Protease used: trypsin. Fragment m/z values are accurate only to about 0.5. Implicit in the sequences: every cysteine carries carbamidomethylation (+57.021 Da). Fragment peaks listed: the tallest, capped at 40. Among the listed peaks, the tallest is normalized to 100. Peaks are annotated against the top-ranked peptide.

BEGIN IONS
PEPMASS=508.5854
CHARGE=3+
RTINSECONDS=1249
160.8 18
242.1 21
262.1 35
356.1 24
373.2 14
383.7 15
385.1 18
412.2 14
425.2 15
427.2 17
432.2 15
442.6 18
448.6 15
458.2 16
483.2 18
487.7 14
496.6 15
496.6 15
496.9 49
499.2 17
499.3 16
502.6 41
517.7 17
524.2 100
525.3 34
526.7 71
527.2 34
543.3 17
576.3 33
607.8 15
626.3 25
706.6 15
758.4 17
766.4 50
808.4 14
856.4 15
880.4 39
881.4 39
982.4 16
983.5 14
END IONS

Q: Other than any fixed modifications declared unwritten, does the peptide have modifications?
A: Yes. Modification(s): a diglycine remnant of ubiquitin on K8.

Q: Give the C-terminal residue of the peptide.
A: Residue: lysine (K).

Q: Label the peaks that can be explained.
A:
mz,ion
262.1,y2
524.2,y4
766.4,y5
383.7,y5^2
880.4,y6
526.7,y8^2
576.3,y9^2
373.2,b3
543.3,b5
758.4,b7
517.7,y8-H2O^2
242.1,b2-H2O
356.1,b3-NH3
626.3,b6-H2O
982.4,b8-H2O
502.6,precursor-H2O^3
525.3,y4 13C

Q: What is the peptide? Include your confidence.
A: QMIVATNK(gg)FDDK
Confidence in the match: 99%